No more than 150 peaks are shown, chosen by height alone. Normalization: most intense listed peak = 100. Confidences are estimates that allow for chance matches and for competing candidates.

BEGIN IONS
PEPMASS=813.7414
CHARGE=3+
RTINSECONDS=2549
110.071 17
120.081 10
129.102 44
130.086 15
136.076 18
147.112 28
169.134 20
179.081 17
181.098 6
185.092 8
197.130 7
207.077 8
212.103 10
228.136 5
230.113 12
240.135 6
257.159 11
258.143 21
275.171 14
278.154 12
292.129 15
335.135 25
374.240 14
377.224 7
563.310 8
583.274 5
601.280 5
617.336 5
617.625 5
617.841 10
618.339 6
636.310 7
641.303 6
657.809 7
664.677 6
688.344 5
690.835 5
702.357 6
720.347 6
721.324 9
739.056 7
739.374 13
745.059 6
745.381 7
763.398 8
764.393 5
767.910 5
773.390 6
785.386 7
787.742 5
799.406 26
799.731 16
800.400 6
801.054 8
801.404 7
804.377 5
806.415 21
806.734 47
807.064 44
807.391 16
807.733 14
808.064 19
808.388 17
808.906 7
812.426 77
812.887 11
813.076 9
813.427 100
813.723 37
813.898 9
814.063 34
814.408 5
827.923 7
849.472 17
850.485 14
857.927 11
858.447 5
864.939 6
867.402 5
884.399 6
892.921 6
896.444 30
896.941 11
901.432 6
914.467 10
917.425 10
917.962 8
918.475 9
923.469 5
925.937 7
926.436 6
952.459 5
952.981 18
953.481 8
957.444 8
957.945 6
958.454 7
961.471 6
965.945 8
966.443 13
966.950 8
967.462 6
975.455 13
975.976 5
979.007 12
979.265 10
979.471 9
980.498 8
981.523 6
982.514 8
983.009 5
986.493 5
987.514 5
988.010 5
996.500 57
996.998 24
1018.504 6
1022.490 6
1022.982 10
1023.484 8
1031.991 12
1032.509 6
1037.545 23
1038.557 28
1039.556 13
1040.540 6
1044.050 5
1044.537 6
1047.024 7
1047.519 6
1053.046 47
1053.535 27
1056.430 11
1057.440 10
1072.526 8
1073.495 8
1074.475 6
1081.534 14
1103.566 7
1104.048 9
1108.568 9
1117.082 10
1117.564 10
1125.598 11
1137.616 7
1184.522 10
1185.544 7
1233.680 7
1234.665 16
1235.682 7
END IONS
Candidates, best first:
1) (+43.01)-YQLSIHEREDSPQSHVLVMK (moderate)
Neutral mass: 2438.202 Da
Assignments: y1 at 147.11, y2 at 278.15, y3 at 377.22, y9 at 1038.56, y10 at 1125.60, y10(2+) at 563.31, y13(2+) at 763.40, y14(2+) at 827.92, y15(2+) at 896.44, y16(2+) at 952.98, y17(2+) at 996.50, y18(2+) at 1053.05, y19(2+) at 1117.08, b1 at 207.08, b2 at 335.14, b6 at 785.39, b10(2+) at 657.81, b15(2+) at 925.94, b16(2+) at 975.46, b17(2+) at 1031.99, b18(2+) at 1081.53, y1-18 at 129.10, y1-17 at 130.09, y10-17 at 1108.57, y17-18(2+) at 987.51, y18-18(2+) at 1044.05, y18-17(2+) at 1044.54, b15-17(2+) at 917.43, b16-18(2+) at 966.44, b17-18(2+) at 1022.98, b18-18(2+) at 1072.53, a1 at 179.08, imm. H at 110.07, imm. Y at 136.08, y15(2+) 13C at 896.94, b15(2+) 13C at 926.44, y16(2+) 13C at 953.48, b16-18(2+) 13C at 966.95, y17-18(2+) 13C at 988.01, y17(2+) 13C at 997.00, b17-18(2+) 13C at 1023.48, y9 13C at 1039.56

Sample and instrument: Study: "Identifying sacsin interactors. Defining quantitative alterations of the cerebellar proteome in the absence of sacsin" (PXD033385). The study covers Homo sapiens and Mus musculus. Experimental condition: strain: C57BL/6; material: cerebellum; genotype: wild type; extract: whole tissue lysate (8 M urea); method: Orbitrap Exploris 480. Protease for the digest: trypsin. Fragment ions were generated by HCD.